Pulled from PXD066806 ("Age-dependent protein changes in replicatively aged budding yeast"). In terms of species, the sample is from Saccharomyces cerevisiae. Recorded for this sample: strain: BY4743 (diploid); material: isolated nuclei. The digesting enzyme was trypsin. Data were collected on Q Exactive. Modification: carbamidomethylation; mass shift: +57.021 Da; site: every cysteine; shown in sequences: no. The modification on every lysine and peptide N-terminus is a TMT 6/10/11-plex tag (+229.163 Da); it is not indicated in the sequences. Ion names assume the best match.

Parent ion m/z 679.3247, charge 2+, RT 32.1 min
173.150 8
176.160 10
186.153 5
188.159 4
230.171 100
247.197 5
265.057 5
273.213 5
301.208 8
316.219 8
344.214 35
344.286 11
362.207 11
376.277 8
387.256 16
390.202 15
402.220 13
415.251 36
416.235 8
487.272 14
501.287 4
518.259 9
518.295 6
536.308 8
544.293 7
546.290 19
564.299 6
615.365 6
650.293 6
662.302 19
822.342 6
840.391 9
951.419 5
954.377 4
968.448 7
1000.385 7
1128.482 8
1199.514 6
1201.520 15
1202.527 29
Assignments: 230.171: cleaved tag; 362.207: a1; 376.277: y1; 390.202: b1; 518.259: b2; 518.295: y2-H2O; 536.308: y2; 650.293: a3; 822.342: b5; 840.391: y5; 951.419: y6-NH3; 968.448: y6
Best hit: CQCGSCK [0.95]
Molecular formula: C47[13C]8H94N14[15N]2O17S3 | Calculated mass: 1356.6354 Da | Precursor mass error: -0.4 ppm | Backbone bonds with an ion: 4 of 6 | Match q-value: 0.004 | Organism: Saccharomyces cerevisiae | Order taken from the database: C3-S5